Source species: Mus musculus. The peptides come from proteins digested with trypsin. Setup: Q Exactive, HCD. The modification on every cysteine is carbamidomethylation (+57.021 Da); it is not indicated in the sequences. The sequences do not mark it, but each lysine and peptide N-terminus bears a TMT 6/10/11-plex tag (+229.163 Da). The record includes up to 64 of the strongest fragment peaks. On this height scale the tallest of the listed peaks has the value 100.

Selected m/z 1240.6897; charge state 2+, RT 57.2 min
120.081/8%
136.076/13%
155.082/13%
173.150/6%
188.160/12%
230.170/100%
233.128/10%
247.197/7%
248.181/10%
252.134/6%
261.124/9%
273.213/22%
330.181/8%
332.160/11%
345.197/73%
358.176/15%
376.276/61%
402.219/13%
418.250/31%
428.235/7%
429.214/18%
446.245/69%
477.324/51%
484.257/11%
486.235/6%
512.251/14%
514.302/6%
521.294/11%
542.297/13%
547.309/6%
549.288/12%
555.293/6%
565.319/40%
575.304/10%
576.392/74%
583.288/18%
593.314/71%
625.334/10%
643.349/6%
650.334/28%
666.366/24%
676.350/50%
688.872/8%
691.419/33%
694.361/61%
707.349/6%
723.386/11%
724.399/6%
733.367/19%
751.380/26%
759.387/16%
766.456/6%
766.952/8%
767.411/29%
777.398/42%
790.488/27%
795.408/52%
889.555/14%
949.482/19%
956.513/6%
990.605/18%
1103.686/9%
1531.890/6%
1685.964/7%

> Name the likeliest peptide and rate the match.
DTFTTPGPPYALTVVDVTK
Probability correct: 99%
Runners-up: none

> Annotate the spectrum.
imm(F)	120.081
imm(Y)	136.076
int(PG)	155.082
cleaved tag	230.170
int(PY-CO)	233.128
int(PGP)	252.134
int(PY)	261.124
int(PYA)	332.160
b1	345.197
int(PPY)	358.176
y1	376.276
a2	418.250
b2-H2O	428.235
int(PPYA)	429.214
b2	446.245
y2	477.324
int(PGPPY)	512.251
int(PPYAL)	542.297
a3	565.319
b3-H2O	575.304
y3	576.392
int(PGPPYA)	583.288
b3	593.314
int(PPYALT)	643.349
a4	666.366
b4-H2O	676.350
y4	691.419
b4	694.361
y12++	766.456
y12++ 13C	766.952
a5	767.411
b5-H2O	777.398
y5	790.488
b5	795.408
y6	889.555
b7	949.482
y7	990.605
y8	1103.686
y12	1531.890
y14	1685.964